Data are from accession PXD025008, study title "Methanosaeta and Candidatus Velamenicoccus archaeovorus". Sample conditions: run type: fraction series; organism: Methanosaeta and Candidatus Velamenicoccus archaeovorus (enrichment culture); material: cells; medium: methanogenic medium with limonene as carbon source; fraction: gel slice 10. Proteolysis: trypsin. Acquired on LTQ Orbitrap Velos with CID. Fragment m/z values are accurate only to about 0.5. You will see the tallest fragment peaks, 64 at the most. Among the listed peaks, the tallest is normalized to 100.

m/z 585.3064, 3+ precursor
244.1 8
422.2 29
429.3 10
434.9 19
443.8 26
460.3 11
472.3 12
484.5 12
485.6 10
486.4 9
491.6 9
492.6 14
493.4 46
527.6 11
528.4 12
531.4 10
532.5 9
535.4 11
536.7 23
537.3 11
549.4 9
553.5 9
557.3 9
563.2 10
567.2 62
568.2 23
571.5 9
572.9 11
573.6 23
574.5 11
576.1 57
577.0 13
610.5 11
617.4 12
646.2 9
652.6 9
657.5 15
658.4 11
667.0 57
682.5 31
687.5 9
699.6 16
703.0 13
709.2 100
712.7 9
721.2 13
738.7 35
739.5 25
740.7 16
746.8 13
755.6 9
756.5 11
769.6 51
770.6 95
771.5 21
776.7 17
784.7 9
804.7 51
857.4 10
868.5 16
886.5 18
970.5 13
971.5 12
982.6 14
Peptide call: KGGNMAQAGAVSFLFQK
Conf.: very strong, 99%
Modified residues: none
Chemical formula: C78H124N22O22S
Theoretical neutral mass: 1752.8981 Da
Mass error: -0.4 ppm
Intensity explained: 31%
Precursor neutral mass: 1752.897 Da
Explained peaks:
ion	m/z
y3	422.2
y7++ or b10-H2O++	434.9
b10++	443.8
a5	460.3
b11++	493.4
y4	535.4
b13++	610.5
b14++	667.0
y5	682.5
y13++	699.6
y14++	756.5
y6	769.6
b16++	804.7
y7	868.5
b10	886.5